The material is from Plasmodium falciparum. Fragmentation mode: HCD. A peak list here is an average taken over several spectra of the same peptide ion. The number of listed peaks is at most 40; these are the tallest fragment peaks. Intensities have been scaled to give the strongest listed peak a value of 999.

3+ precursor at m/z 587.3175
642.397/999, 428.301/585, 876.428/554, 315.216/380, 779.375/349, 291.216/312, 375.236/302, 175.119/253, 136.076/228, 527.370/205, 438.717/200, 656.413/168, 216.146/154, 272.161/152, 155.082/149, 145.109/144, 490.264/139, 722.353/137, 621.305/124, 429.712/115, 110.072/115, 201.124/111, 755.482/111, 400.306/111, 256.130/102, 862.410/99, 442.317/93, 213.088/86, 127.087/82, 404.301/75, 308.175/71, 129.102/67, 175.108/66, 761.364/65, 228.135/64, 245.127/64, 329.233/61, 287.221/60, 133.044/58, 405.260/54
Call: (itraq4)-AVLVDLEPGTMDSIR
ID confidence: near certain
Modified residues: an iTRAQ 4-plex tag on the N-terminus; Monoisotopic mass: 1758.9308 Da; Bonds covered: 13 of 14
Labelled peaks:
internal PG-CO: 127.09
whole tag: 145.11
internal PG: 155.08
y1: 175.12
internal SI: 201.12
b1: 216.15
internal PGT: 256.13
a2: 287.22
b2: 315.22
y3: 375.24
a3: 400.31
b3: 428.30
y8-H2O++: 429.71
y8++: 438.72
y4: 490.26
b4: 527.37
y5: 621.31
b5: 642.40
y6: 722.35
b6: 755.48
y7-H2O: 761.36
y7: 779.38
y8: 876.43